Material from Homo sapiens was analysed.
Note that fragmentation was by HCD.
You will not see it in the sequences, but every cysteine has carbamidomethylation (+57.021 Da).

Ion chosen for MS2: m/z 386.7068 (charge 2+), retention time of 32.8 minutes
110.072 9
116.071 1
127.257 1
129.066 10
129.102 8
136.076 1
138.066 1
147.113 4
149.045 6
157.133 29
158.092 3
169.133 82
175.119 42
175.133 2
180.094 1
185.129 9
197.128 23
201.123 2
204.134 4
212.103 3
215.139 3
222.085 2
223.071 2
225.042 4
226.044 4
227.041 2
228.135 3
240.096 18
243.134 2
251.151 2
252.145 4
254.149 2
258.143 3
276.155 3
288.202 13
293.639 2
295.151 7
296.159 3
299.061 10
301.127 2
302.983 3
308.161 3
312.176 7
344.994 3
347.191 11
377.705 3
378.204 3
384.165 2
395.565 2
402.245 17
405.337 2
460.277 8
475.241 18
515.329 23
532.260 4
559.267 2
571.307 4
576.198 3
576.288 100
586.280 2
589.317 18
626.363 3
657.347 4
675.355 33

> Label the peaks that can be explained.
175.12 y1 +R, 312.18 y2 +H, 475.24 y3 +Y, 576.29 y4 +T, 675.36 y5 +V, 197.13 b2 +PV, 158.09 y1-NH3, 295.15 y2-NH3, 559.27 y4-NH3, 657.35 y5-H2O, 169.13 a2, 377.71 precursor-H2O(2+), 201.12 int. VT, 301.13 int. YH, 110.07 imm H, 136.08 imm Y

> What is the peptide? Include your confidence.
PVTYHR
Posterior probability: 0.99
Other possibilities: none found

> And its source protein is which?
Rho-related GTP-binding protein RhoD (RHOD, O00212), residues 150 to 155.

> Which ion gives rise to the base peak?
That peak, m/z 576.288, is y4: the last 4 residues (TYHR), charge 1+.

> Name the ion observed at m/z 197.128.
Peak at m/z 197.128, assigned b2: the first 2 residues (PV), charge 1+.

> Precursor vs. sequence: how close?
theoretical_mz=386.7087; error=-4.8 ppm.